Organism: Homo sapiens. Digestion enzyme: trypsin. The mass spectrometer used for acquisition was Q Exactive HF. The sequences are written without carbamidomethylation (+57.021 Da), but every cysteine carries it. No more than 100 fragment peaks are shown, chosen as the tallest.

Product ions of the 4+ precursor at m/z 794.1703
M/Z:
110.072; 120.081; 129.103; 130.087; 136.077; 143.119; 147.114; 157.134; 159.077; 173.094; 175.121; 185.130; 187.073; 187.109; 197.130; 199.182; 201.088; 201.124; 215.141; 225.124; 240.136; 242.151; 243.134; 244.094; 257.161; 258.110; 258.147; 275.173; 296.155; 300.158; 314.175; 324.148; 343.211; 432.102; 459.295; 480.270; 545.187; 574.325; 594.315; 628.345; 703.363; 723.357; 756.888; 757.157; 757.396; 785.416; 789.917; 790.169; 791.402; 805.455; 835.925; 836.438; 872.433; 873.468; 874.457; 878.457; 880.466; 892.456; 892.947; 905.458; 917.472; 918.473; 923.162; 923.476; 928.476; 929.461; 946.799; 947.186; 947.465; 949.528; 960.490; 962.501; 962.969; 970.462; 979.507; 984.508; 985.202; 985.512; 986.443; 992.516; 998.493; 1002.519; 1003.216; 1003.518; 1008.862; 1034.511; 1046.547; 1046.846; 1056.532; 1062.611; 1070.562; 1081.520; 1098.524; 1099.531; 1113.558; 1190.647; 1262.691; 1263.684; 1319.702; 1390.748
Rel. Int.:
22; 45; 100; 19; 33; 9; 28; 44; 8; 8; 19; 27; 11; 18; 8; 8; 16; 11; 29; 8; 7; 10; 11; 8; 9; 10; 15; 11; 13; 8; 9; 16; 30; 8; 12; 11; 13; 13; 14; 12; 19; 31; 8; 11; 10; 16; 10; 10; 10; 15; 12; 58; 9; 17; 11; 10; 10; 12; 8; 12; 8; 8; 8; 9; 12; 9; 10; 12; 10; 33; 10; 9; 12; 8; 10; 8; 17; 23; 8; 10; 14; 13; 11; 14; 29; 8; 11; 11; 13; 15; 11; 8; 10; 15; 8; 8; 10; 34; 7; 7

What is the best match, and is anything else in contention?
1. ELDQKEENIKSVQEIAEQLLLENHPAR, almost certain

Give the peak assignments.
- y7, 836.438
- y8, 949.528
- y6, 723.357
- y3, 343.211
- a2, 215.141
- H immonium, 110.072
- y1, 175.121
- y9, 1062.611
- b9, 1099.531
- y5, 594.315
- b18++, 1056.532
- b14++, 835.925
- b15++, 892.456
- y4, 480.270
- b2, 243.134
- b17++, 992.516
- parent-NH3++++ M+1, 790.169
- parent-NH3++++, 789.917
- int(EIA), 314.175
- b2-H2O, 225.124
- y10, 1190.647
- b8, 986.443
- b9-H2O, 1081.520
- y11, 1319.702
- y12, 1390.748

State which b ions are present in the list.
b2, b8, b9, b14, b15, b17 and b18.

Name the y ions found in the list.
y1, y3, y4, y5, y6, y7, y8, y9, y10, y11 and y12.

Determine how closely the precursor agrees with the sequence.
The error is +4.9 ppm, given a calculated m/z of 794.1664.